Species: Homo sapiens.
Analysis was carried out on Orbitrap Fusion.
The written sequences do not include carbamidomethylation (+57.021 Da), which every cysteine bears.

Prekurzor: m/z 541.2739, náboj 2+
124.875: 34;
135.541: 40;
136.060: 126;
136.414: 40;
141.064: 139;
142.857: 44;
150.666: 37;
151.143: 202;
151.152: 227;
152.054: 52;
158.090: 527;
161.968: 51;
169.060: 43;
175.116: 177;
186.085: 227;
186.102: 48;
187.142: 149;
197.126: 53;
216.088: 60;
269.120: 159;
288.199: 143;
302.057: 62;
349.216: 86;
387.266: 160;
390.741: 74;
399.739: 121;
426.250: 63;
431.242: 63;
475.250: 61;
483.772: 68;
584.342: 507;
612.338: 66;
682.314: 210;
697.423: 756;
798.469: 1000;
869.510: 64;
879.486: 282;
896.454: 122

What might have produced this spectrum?
NATLS[Phospho]QVLR (prob. 99%)

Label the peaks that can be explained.
ion	m/z
y1+	175.12
y2+	288.20
y3+	387.27
y5+	682.31
y7+	896.45
b2+	186.09
y5-H3PO4+	584.34
y6-H3PO4+	697.42
y6-H3PO4++	349.22
y7-H3PO4+	798.47
y7-H3PO4++	399.74
y8-H3PO4+	869.51
b2-NH3+	169.06
b3-H2O+	269.12
a2+	158.09

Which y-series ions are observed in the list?
y1, y2, y3, y5 and y7.